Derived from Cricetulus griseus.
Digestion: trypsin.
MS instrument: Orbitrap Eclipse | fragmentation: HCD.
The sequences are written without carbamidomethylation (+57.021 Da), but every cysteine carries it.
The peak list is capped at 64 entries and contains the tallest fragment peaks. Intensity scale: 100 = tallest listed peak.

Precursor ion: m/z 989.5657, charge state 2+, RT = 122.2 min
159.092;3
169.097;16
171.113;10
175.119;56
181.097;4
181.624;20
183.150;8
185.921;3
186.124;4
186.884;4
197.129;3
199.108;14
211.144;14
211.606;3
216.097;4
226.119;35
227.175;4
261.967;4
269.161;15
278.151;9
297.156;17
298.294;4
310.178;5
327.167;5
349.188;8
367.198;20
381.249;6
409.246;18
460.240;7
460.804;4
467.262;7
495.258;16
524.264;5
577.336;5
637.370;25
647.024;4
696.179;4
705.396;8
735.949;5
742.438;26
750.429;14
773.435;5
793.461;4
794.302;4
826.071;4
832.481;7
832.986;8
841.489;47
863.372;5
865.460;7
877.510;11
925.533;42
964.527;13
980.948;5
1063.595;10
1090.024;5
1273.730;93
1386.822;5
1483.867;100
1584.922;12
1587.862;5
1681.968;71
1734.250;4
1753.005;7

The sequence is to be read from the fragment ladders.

Precursor neutral mass is 1977.117 Da (m/z 989.5657, charge state 2+).

From a start of water plus a proton (19.018), the y ions read from the C-terminal end:
y1 175.119: +156.101 = R
y3 524.264: +349.145 = possibly W + Y (order not shown)
y5 750.429: +226.165 = maybe L/I + L/I
y6 865.460: +115.031 = D
y7 964.527: +99.067 = V
y8 1063.595: +99.068 = V
y10 1273.730: +210.135 = possibly L/I + P (order not shown)
y11 1386.822: +113.092 = L/I
y12 1483.867: +97.045 = P
y13 1584.922: +101.055 = T
y14 1681.968: +97.046 = P
y15 1753.005: +71.037 = A
Interval from the last y ion to the full peptide (MH+): 225.12 = possibly P + Q (order not shown)

b series, reading in from the N-terminus, initial value a proton (1.007):
b 226.119: +225.112 = possibly P + Q (order not shown)
b 297.156: +71.037 = A
b 495.258: +198.102 = possibly P + T (order not shown)
b 705.396: +210.138 = possibly L/I + P (order not shown)

That gives (225.112 Da)APTPL(210.135 Da)VVD(226.165 Da)(349.145 Da)R; these steps do not settle the rest. I and L are not distinguished.

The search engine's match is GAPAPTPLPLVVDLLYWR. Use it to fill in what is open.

Gap 225.112 -> GAP (225.111)
Gap 210.135 -> PL (210.137)
Gap 226.165 -> LL (226.168)
Gap 349.145 -> YW (349.143)
Its calculated mass is 1977.109 Da, and the precursor gives 1977.117.

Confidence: 99%
Explained peaks: imm. W at 159.092, internal AP at 169.097, internal PT-CO at 171.113, y1+ at 175.119, internal PT-H2O at 181.097, internal PL-CO at 183.150, internal PT at 199.108, internal PL at 211.144, b3+ at 226.119, internal LL at 227.175, a4+ at 269.161, b4+ at 297.156, internal PAPT at 367.198, internal PTPL at 409.246, a6+ at 467.262, b6+ at 495.258, y3+ at 524.264, internal PAPTPL at 577.336, y10++ at 637.370, b8+ at 705.396, y12++ at 742.438, y5+ at 750.429, y14-H2O++ at 832.481, y14-H2O++ isotope at 832.986, y14++ at 841.489, y6+ at 865.460, y16++ at 925.533, y7+ at 964.527, y8+ at 1063.595, y10+ at 1273.730, y11+ at 1386.822, y12+ at 1483.867, y13+ at 1584.922, y14+ at 1681.968, y15+ at 1753.005